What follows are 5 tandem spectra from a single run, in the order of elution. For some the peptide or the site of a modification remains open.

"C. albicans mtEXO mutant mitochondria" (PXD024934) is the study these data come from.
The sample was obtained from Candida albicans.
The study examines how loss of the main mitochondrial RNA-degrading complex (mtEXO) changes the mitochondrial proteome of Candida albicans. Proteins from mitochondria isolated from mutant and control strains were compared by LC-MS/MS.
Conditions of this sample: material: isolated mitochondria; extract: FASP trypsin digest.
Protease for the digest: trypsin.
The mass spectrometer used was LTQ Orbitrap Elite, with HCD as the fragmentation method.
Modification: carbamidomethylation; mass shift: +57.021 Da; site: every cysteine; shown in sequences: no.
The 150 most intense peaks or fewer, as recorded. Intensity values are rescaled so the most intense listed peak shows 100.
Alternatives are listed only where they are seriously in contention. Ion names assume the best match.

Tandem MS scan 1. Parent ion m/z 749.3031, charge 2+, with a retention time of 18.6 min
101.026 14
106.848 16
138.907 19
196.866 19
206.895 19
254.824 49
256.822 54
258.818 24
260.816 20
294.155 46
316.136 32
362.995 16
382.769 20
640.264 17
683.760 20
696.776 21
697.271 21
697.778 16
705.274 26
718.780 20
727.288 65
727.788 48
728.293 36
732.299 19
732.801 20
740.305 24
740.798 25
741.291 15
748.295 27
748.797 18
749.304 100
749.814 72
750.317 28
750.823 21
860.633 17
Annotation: no assignments
Best candidate: not identified

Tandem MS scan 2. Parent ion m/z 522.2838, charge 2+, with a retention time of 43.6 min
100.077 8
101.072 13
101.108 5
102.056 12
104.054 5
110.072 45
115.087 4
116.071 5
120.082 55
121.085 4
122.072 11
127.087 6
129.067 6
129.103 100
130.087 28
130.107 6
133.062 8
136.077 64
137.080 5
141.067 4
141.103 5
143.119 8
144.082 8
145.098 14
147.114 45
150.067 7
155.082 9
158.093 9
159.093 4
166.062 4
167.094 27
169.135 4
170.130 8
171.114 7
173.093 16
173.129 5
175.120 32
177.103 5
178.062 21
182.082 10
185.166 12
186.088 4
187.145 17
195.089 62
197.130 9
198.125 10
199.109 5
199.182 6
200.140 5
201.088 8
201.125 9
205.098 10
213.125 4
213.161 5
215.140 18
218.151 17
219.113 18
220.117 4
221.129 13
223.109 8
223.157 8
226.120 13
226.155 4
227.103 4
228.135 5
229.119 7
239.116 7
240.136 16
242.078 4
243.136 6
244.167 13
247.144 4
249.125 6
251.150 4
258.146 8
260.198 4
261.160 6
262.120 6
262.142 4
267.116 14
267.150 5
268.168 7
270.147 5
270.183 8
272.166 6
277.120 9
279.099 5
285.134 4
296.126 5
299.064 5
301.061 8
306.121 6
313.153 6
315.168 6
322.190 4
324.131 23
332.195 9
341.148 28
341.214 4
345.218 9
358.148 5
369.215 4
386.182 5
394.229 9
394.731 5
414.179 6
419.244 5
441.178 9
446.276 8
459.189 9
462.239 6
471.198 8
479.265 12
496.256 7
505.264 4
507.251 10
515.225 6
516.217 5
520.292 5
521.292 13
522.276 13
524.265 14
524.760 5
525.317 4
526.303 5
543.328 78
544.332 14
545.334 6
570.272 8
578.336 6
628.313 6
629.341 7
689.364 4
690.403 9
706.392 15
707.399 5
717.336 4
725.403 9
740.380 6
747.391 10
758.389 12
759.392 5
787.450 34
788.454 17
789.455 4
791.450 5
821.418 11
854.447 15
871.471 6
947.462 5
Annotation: K immonium at 101.108, E immonium at 102.056, H immonium at 110.072, F immonium at 120.082, F immonium M+1 at 121.085, y1-H2O+ at 129.103, y1-NH3+ at 130.087, y1-H2O+ M+1 at 130.107, a2+ at 145.098, y1+ at 147.114, b2-H2O+ at 155.082, b2+ at 173.093, y2-H2O+ at 226.155, y2+ at 244.167, b3-H2O+ at 268.168, y3+ at 345.218, int(FHT) at 386.182, int(EFH) at 414.179, int(EFHT) at 515.225, y5+ at 629.341, y6-H2O+ at 740.380, y6+ at 758.389, y6+ M+1 at 759.392, y7-NH3+ at 854.447, y7+ at 871.471
Best candidate: ATIEFHTPK [probable]

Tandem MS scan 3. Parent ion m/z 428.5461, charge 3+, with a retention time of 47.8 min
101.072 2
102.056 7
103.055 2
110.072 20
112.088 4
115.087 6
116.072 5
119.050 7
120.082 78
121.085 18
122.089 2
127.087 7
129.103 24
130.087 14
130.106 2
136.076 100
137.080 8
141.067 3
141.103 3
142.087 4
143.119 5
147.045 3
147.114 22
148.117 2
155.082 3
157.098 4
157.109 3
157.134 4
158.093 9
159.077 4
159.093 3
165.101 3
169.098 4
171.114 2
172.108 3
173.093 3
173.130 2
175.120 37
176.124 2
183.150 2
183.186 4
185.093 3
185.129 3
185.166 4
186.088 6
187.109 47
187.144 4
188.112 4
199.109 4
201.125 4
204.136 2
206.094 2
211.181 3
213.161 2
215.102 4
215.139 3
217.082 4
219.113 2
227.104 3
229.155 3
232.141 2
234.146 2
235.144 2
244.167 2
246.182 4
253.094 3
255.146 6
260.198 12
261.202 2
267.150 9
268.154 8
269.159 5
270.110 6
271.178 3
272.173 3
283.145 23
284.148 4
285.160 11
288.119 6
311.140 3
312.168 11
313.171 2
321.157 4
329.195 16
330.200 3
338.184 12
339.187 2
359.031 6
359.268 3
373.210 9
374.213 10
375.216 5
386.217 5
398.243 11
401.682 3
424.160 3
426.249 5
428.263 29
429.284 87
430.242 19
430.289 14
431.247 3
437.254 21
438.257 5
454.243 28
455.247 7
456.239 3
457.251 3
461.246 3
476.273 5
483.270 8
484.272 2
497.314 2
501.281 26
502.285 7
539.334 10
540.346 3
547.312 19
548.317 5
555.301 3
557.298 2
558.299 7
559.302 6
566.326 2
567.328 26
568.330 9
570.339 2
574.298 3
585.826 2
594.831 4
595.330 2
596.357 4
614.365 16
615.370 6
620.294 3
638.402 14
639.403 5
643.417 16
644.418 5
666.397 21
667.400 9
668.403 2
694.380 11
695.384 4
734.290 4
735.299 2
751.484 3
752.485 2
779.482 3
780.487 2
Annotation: H immonium at 110.072, R-NH3 immonium at 112.088, F immonium at 120.082, F immonium M+1 at 121.085, F immonium M+2 at 122.089, Y immonium at 136.076, Y immonium M+1 at 137.080, y1-H2O+ at 157.109, y1-NH3+ at 158.093, y1+ at 175.120, y1+ M+1 at 176.124, a2+ at 283.145, a2+ M+1 at 284.148, int(NGI) at 285.160, b2+ at 311.140, y2-NH3+ at 321.157, y2+ at 338.184, y2+ M+1 at 339.187, int(HDNG) at 424.160, y3+ at 437.254, y3+ M+1 at 438.257, b6+ at 734.290, b6+ M+1 at 735.299
Best candidate: YFHDNGIVYR [likely]

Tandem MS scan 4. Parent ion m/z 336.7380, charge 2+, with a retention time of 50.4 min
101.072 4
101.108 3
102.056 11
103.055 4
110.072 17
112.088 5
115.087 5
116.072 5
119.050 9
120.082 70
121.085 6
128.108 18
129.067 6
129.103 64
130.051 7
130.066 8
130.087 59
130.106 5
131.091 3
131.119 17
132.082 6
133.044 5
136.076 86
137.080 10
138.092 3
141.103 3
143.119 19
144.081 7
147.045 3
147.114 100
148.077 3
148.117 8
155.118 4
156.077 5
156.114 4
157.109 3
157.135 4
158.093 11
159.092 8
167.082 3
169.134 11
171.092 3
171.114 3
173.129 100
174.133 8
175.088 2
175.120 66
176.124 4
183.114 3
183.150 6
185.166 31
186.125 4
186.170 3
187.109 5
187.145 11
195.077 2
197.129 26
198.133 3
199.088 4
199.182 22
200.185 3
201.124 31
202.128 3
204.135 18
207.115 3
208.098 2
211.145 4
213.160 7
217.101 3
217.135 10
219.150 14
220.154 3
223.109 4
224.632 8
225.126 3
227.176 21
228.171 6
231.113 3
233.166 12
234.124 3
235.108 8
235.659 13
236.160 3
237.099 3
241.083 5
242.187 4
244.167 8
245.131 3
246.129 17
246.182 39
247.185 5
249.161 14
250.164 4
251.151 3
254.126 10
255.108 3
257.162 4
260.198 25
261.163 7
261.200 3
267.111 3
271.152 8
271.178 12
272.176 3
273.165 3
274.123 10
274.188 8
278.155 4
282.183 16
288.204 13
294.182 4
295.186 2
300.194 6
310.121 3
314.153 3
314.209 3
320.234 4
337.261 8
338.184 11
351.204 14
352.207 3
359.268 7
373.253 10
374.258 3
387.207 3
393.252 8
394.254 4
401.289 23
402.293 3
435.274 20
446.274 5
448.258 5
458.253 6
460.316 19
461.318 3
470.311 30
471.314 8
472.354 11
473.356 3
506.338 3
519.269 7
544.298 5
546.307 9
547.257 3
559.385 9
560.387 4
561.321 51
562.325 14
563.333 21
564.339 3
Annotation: no assignments
Best candidate: unknown

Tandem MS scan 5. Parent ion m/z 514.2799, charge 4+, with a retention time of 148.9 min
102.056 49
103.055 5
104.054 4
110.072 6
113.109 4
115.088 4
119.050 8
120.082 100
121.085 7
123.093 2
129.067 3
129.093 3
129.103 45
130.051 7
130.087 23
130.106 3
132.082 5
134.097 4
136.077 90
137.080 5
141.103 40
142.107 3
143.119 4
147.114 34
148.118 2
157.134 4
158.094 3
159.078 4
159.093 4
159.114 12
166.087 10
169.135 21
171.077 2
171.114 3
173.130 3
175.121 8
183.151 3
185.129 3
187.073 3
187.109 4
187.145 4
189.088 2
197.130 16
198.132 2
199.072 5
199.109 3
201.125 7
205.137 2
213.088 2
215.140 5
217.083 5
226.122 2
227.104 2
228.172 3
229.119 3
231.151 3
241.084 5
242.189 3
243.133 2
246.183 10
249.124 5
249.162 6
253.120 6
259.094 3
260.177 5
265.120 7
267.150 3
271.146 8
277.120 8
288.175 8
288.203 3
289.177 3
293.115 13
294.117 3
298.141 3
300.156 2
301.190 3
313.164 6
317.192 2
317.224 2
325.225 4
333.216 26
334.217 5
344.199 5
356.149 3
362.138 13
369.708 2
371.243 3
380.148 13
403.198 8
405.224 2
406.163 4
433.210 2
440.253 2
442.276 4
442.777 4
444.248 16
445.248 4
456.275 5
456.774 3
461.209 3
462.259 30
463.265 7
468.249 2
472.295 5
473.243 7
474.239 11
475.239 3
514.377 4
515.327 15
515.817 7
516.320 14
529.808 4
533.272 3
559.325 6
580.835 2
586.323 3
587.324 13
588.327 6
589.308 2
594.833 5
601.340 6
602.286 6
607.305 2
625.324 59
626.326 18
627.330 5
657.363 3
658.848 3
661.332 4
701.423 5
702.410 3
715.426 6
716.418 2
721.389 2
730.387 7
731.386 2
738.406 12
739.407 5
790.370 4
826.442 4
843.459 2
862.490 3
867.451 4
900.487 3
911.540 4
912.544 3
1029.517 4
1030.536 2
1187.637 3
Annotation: no assignments
Best candidate: no reliable match